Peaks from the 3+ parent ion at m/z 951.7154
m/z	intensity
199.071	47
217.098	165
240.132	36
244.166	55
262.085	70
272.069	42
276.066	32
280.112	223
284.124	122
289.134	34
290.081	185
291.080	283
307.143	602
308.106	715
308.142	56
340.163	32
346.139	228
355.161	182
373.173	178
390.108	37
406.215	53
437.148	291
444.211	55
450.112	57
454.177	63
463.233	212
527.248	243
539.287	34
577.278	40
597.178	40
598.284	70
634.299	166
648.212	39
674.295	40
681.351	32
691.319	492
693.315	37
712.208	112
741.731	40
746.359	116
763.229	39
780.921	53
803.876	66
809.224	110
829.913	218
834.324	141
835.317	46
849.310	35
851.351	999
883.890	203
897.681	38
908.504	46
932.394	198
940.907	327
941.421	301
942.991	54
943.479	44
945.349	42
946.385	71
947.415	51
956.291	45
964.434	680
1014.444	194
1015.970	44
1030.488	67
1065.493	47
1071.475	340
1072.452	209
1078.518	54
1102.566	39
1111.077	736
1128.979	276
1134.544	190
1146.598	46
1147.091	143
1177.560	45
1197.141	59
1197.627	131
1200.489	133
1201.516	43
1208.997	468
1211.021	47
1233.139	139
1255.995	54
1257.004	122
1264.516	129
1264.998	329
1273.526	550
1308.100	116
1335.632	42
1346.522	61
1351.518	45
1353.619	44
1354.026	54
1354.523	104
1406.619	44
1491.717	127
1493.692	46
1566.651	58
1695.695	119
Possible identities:
1) FC[Carbamidomethyl]EC[Carbamidomethyl]DNFNC[Carbamidomethyl]DRSNGLIC[Carbamidomethyl]GGNGVC[Carbamidomethyl]K (99%)
PTMs: carbamidomethylation on C2, carbamidomethylation on C4, carbamidomethylation on C9, carbamidomethylation on C17 and carbamidomethylation on C23
Calculated mass: 2852.1193 Da
Matched intensity: 63%
Backbone bonds with an ion: 20 of 23
Protein: Integrin beta-1 (ITGB1, P05556)
Protein positions: 552-575
Protein's organism: Homo sapiens
Peak assignments: 307.143 (y2), 406.215 (y3), 463.233 (y4), 577.278 (y5), 634.299 (y6), 691.319 (y7), 851.351 (y8), 964.434 (y9), 1134.544 (y11), 1335.632 (y13), 1491.717 (y14), 746.359 (y14++), 803.876 (y15++), 883.890 (y16++), 940.907 (y17++), 1014.444 (y18++), 1071.475 (y19++), 1128.979 (y20++), 1208.997 (y21++), 1273.526 (y22++), 308.106 (b2), 437.148 (b3), 597.178 (b4), 712.208 (b5), 945.349 (b15++), 1354.026 (b23++), 289.134 (y2-H2O), 674.295 (y7-NH3), 834.324 (y8-NH3), 947.415 (y9-NH3), 932.394 (y17-NH3++), 1200.489 (y21-NH3++), 1264.516 (y22-H2O++), 809.224 (b6-NH3), 956.291 (b7-NH3), 1264.998 (b22-H2O++), 280.112 (a2), 262.085 (internal C[Carbamidomethyl]E-CO), 272.069 (internal C[Carbamidomethyl]E-H2O), 276.066 (internal C[Carbamidomethyl]D), 290.081 (internal C[Carbamidomethyl]E), 390.108 (internal C[Carbamidomethyl]DN), 450.112 (internal C[Carbamidomethyl]EC[Carbamidomethyl]), 1354.523 (b23++ iso1)

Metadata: Source species: Homo sapiens. His10-SUMO-2 conjugates purified in one step under denaturing conditions, digested, and analysed by label-free LC-MS/MS on a Q Exactive. Experimental condition: strain: U2OS; treatment: hydroxyurea; time: 2 h; extract: His10-SUMO-2 conjugate purification (denaturing). Cleaved with trypsin. The technique used to fragment the peptides was HCD.